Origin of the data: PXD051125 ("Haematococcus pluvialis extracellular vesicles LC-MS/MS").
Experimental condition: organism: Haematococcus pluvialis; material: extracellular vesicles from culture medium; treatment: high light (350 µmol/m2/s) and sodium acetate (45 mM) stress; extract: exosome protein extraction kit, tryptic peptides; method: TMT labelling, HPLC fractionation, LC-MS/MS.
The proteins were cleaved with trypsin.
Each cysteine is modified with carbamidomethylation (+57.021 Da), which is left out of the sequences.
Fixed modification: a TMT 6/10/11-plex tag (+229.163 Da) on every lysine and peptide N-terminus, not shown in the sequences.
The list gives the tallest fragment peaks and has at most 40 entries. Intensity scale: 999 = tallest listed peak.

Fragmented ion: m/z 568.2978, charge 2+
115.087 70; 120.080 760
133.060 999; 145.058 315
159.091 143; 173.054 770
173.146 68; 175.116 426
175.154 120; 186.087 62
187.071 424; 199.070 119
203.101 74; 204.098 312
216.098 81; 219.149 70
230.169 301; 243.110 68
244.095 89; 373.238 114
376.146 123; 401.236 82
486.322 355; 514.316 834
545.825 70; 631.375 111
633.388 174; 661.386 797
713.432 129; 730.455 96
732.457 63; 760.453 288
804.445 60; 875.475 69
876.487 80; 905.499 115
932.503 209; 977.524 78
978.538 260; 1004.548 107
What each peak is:
- y1, 133.060
- y2, 204.098
- y4, 376.146
- b2, 401.236
- b3, 514.316
- b4, 661.386
- b5, 760.453
- b6, 875.475
- b7, 932.503
- y2-H2O, 186.087
- y2-NH3, 187.071
- y3-H2O, 243.110
- y3-NH3, 244.095
- a2, 373.238
- a3, 486.322
- a4, 633.388
- a5, 732.457
- internal DG, 173.054
- immonium F, 120.080
- whole tag, 230.169
Call: GNIFVDGAN
Match probability: 0.99
Modified residues: only the fixed ones | Elemental formula: C47[13C]4H79N12[15N]O16 | Precursor mass error: -5.4 ppm | Matched intensity: 73% | Neutral mass: 1134.581 Da | Peptide ends: one end was not made by the enzyme | Residues whose order the peaks leave open: G1-N2